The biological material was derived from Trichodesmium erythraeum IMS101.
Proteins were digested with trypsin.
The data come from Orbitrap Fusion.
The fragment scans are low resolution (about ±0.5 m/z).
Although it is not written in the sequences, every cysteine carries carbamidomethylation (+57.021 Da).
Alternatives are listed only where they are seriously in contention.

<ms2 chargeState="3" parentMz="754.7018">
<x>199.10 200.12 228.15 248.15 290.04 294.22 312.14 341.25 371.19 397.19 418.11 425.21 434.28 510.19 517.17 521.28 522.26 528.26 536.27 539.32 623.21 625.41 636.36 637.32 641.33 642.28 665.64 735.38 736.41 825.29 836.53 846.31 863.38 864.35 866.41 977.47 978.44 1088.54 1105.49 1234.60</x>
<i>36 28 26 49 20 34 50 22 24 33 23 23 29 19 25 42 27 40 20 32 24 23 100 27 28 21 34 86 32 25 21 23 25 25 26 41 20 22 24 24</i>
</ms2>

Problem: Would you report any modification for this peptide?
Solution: No reportable modification.

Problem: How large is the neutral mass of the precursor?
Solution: Result 2261.084 Da; calc: (m/z − 1.00728) × 3.

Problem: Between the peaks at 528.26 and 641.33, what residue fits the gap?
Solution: Measured gap 113.07 versus residue mass 113.08: a match to leucine or isoleucine (L/I).

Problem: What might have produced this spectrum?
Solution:
1. TDPTLINLCEQNQVDSSVTK (99%)

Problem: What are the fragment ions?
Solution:
636.36	y6
735.38	y7
248.15	y2
521.28	y5
977.47	y9
528.26	b5
199.10	b2-H2O
397.19	b4-H2O
736.41	y7+i
434.28	y4
641.33	b6
637.32	y6+i
863.38	y8
1234.60	y11
1105.49	y10
1088.54	y10-NH3
978.44	y9+i
510.19	b5-H2O

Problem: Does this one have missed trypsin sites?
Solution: It has none.